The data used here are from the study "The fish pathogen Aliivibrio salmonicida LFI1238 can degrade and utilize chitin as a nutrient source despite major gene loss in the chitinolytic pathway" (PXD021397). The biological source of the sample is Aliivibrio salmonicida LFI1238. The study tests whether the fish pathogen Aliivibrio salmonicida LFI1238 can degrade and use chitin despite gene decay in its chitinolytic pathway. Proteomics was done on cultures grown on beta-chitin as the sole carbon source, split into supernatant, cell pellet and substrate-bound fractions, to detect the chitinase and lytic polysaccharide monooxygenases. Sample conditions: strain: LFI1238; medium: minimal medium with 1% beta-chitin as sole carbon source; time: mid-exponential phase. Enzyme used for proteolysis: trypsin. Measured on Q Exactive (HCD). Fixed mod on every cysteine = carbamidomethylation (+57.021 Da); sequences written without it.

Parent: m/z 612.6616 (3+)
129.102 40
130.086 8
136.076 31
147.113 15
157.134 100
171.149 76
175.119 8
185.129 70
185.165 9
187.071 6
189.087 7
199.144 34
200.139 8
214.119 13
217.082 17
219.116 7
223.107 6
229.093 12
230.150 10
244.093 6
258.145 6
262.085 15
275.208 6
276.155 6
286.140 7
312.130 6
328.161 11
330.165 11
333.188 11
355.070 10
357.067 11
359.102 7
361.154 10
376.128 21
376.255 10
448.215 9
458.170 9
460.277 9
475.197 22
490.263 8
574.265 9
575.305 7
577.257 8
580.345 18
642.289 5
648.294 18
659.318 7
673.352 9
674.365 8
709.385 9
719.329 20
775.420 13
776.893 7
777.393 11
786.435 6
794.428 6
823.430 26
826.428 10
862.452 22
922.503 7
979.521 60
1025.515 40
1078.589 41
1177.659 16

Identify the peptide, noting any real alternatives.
{"ALVNNM(ox)VVGVNEGFTKK": "99%"}

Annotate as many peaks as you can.
m/z 147.113: y1
m/z 275.208: y2
m/z 376.255: y3
m/z 580.345: y5
m/z 709.385: y6
m/z 823.430: y7
m/z 922.503: y8
m/z 979.521: y9
m/z 490.263: y9^2
m/z 1078.589: y10
m/z 1177.659: y11
m/z 776.893: y14^2
m/z 826.428: y15^2
m/z 185.129: b2
m/z 659.318: b6
m/z 129.102: y1-H2O
m/z 130.086: y1-NH3
m/z 794.428: y15-CH4SO^2
m/z 642.289: b6-NH3
m/z 157.134: a2
m/z 328.161: internal VNN
m/z 361.154: internal NM(ox)V
m/z 376.128: internal NNM(ox)
m/z 475.197: internal VNNM(ox)
m/z 777.393: y14^2+i
Likely also present: VVYSTVDAIEK (2+, m/z 612.33): b2 199.144, y2 276.155, y4 460.277, y5 575.305, y7 775.420, y8 862.452, y9 1025.515